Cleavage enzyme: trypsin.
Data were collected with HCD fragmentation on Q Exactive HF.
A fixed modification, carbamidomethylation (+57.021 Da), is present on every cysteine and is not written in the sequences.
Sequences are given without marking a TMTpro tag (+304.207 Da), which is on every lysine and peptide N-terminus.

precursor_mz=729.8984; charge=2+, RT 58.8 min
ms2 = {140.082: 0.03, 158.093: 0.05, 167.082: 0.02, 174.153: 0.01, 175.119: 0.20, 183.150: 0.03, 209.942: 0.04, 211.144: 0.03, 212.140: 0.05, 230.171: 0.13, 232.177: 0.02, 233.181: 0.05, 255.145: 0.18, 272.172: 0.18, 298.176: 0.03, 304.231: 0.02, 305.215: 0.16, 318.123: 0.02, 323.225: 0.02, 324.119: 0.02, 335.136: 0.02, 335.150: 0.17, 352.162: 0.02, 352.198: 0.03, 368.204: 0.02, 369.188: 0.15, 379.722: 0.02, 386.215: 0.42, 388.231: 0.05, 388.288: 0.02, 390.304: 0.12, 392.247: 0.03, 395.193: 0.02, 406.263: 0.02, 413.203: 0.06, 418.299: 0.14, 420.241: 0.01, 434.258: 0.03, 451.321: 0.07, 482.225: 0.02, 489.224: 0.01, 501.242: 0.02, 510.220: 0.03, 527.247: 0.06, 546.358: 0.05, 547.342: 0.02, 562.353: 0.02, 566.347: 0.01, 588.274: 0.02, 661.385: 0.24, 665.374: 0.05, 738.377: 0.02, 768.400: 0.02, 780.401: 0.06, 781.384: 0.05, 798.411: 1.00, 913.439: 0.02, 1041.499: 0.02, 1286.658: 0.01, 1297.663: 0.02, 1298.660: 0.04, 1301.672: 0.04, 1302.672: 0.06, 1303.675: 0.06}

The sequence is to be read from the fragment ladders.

Neutral precursor mass: 1457.782 Da, from m/z 729.8984 at charge 2+.

y ladder, read from the C-terminal end, beginning with water plus a proton (19.018):
y1 175.119: +156.101 = R
y2 272.172: +97.053 = P
y3 386.215: +114.043 = N
y4 501.242: +115.027 = D
y5 588.274: +87.032 = S
y7 798.411: +210.137 = a gap consistent with L/I + P
y8 913.439: +115.028 = D
y9 1041.499: +128.060 = Q
How far from the last y ion to MH+? 417.29 = L/I with the terminal +304.21

b series, reading in from the N-terminus, initial value a proton (1.007):
b1 418.299: +417.292 = L/I with the terminal +304.21
b2 546.358: +128.059 = Q
b3 661.385: +115.027 = D

So far the sequence reads LQD<210.137>SDNPR, with masses in place of the unread parts. I and L are not distinguished.

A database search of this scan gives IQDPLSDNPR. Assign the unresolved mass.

The gap of 210.137 is PL, calculated 210.137.
The whole peptide comes to 1457.780 Da, against 1457.782 measured.

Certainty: 0.99
Marked peaks:
- y1+, 175.119
- y2+, 272.172
- y3+, 386.215
- y4+, 501.242
- y5+, 588.274
- y7+, 798.411
- y8+, 913.439
- y9+, 1041.499
- b1+, 418.299
- b2+, 546.358
- b3+, 661.385
- y1-NH3+, 158.093
- y2-NH3+, 255.145
- y3-H2O+, 368.204
- y3-NH3+, 369.188
- y7-H2O+, 780.401
- y7-NH3+, 781.384
- a1+, 390.304
- int. PL-CO, 183.150
- int. PL, 211.144
- int. PLS, 298.176
- int. DPLS, 413.203
- int. PLSDN, 527.247
- tag ion, 305.215